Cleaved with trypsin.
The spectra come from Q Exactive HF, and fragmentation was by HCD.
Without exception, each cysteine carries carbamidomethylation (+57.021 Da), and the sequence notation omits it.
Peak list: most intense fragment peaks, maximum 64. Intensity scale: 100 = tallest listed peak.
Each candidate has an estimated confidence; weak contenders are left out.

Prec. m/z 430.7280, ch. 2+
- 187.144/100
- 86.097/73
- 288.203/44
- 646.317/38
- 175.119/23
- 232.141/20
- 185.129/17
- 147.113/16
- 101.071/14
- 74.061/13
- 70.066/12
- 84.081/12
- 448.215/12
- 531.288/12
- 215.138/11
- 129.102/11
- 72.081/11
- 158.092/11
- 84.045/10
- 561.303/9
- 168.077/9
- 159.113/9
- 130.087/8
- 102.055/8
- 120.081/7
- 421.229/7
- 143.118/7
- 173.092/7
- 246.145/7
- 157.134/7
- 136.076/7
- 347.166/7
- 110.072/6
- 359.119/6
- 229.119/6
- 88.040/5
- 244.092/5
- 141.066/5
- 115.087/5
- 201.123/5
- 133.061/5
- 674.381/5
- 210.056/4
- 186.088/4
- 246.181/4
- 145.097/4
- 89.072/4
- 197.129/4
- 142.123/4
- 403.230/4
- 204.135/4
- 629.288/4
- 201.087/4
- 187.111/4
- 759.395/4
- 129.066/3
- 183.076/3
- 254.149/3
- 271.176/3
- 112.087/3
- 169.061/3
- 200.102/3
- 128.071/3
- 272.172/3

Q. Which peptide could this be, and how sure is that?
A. TLDQDLR
Match confidence: high, 99%
Close rivals: none

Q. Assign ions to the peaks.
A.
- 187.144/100 a2
- 86.097/73 imm. L/I
- 288.203/44 y2
- 646.317/38 y5
- 175.119/23 y1
- 232.141/20 n/a
- 185.129/17 n/a
- 147.113/16 n/a
- 101.071/14 imm. Q
- 74.061/13 a1
- 70.066/12 n/a
- 84.081/12 n/a
- 448.215/12 n/a
- 531.288/12 y4
- 215.138/11 b2
- 129.102/11 n/a
- 72.081/11 n/a
- 158.092/11 y1-NH3
- 84.045/10 imm. Q-NH3
- 561.303/9 n/a
- 168.077/9 n/a
- 159.113/9 n/a
- 130.087/8 n/a
- 102.055/8 n/a
- 120.081/7 n/a
- 421.229/7 n/a
- 143.118/7 n/a
- 173.092/7 n/a
- 246.145/7 n/a
- 157.134/7 n/a
- 136.076/7 n/a
- 347.166/7 n/a
- 110.072/6 n/a
- 359.119/6 DQD internal
- 229.119/6 LD internal
- 88.040/5 imm. D
- 244.092/5 DQ internal
- 141.066/5 n/a
- 115.087/5 n/a
- 201.123/5 LD-CO internal
- 133.061/5 n/a
- 674.381/5 n/a
- 210.056/4 n/a
- 186.088/4 n/a
- 246.181/4 n/a
- 145.097/4 n/a
- 89.072/4 n/a
- 197.129/4 b2-H2O
- 142.123/4 n/a
- 403.230/4 y3
- 204.135/4 n/a
- 629.288/4 y5-NH3
- 201.087/4 n/a
- 187.111/4 n/a
- 759.395/4 y6
- 129.066/3 n/a
- 183.076/3 n/a
- 254.149/3 n/a
- 271.176/3 y2-NH3
- 112.087/3 imm. R-NH3
- 169.061/3 n/a
- 200.102/3 n/a
- 128.071/3 n/a
- 272.172/3 n/a

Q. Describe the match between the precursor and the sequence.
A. The expected m/z is 430.7272, making the error +1.7 ppm.

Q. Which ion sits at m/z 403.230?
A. Peak m/z 403.230 -> y3: the last 3 residues (DLR), charge 1+.